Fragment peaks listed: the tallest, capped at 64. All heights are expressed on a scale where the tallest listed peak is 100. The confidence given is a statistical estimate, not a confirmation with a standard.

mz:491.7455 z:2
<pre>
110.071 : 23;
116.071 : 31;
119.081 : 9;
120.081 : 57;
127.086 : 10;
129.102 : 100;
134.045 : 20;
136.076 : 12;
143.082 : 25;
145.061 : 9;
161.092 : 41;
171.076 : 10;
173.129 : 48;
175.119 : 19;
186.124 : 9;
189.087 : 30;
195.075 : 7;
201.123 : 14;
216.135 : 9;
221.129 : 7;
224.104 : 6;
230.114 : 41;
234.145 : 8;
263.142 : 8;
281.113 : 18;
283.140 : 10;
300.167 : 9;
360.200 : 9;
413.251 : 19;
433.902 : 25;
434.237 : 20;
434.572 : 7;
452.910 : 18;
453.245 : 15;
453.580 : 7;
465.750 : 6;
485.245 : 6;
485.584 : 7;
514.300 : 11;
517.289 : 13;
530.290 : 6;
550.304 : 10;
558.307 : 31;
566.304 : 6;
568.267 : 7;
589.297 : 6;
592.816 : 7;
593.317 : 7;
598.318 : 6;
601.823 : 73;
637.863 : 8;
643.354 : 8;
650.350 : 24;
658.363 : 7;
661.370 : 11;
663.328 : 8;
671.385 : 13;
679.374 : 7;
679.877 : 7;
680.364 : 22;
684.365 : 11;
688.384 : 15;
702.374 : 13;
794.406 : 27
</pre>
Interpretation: STNGKITFD
ID confidence: 99%
Elemental formula: C42H67N11O16 | Theoretical neutral mass: 981.4767 Da | Precursor mass error: -0.3 ppm | Cleavages seen: 4 of 8 | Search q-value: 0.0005 | Source protein: Sorcin (SRI, P30626) | Species: Homo sapiens | Observed mass: 981.476 Da | Stretches of unproven order: S1-T2, G4-T7
Annotation: 120.081 [imm(F)], 134.045 [y1], 161.092 [a2], 171.076 [b2-H2O], 189.087 [b2], 281.113 [y2], 300.167 [NGK internal], 413.251 [NGKI internal], 680.364 [y6], 684.365 [b7-H2O], 702.374 [b7], 794.406 [y7]

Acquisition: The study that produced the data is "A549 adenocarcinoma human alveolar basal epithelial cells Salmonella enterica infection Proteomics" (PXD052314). Species in the dataset: Escherichia coli and Homo sapiens. Experimental condition: strain: A549; material: cells. No protease step here; the peptides were measured undigested. MS2 spectra: HCD, acquired on Orbitrap Exploris 480.